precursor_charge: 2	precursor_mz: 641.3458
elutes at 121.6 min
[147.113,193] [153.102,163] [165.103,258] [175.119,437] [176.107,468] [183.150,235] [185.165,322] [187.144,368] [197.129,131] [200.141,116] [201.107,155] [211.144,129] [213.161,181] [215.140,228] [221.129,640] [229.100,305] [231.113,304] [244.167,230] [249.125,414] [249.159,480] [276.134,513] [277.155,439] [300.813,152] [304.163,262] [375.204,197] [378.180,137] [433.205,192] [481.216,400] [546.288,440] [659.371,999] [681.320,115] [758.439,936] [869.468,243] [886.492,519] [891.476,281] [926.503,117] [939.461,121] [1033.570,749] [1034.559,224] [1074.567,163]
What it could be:
1. FTFQVIIEER | high
Modifications: none
Bond coverage: 8 of 9
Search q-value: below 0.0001
Organism: Rattus norvegicus
Residues the ladder does not order: F1-T2
Peak annotations: y1 (175.119) | int. VI-CO (185.165) | int. VI (213.161) | a2 (221.129) | b2-H2O (231.113) | b2 (249.125) | int. FQ (276.134) | y2 (304.163) | int. FQV (375.204) | b3-H2O (378.180) | y3 (433.205) | y4 (546.288) | y5 (659.371) | y6 (758.439) | y7-NH3 (869.468) | y7 (886.492) | y8 (1033.570)

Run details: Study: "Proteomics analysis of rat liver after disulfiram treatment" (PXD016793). The specimen is from Rattus norvegicus. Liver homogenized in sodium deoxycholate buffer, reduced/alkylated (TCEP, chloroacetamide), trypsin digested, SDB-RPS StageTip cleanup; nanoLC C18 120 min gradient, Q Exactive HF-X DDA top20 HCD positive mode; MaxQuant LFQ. The proteins had been digested by trypsin. Fragment ions were generated by HCD.